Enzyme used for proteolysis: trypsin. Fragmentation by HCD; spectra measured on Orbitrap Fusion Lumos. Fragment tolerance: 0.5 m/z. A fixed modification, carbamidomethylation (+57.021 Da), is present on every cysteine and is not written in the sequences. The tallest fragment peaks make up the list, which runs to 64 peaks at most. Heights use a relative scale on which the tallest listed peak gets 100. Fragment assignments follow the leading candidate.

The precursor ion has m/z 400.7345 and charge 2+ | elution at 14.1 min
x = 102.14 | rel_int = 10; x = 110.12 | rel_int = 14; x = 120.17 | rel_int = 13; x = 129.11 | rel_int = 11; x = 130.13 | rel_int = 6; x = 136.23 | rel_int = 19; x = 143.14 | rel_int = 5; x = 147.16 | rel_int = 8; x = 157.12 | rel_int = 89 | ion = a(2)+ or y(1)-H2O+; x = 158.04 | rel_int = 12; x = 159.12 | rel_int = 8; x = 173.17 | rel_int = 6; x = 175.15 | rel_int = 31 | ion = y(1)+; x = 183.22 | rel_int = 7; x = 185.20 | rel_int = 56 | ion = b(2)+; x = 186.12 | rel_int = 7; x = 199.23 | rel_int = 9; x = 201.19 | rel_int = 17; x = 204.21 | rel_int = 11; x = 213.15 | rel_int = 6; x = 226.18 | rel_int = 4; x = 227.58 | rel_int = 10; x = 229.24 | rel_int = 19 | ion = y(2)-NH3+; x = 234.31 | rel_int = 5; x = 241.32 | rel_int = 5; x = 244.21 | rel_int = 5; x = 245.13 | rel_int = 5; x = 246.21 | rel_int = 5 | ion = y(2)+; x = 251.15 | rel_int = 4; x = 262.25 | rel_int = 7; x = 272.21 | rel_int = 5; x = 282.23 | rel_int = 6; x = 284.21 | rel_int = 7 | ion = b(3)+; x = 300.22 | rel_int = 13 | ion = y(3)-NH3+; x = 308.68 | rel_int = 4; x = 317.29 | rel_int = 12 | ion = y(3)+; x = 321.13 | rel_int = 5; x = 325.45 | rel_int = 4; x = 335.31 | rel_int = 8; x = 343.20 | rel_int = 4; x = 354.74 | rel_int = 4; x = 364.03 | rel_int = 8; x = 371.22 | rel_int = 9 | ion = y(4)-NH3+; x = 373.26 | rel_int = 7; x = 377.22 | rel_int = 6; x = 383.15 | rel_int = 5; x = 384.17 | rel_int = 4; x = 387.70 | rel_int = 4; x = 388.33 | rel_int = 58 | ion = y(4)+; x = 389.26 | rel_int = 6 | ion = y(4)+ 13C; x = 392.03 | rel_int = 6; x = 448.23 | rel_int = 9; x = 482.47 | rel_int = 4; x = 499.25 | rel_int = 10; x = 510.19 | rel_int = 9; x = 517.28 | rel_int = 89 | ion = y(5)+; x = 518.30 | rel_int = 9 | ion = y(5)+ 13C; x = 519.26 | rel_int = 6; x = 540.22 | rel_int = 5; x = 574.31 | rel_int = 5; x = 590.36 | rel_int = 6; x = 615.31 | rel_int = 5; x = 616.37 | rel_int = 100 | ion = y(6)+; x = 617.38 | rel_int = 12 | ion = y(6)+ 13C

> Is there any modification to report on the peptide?
Nope.

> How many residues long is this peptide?
Length: 8 residues.

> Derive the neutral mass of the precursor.
799.454 Da, where the mass equals 2 times (m/z − 1.00728).

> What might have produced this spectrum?
ALVEAAAR
Reliability: firm, 99%

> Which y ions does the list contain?
y1, y2, y3, y4, y5 and y6.

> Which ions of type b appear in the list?
b2 and b3.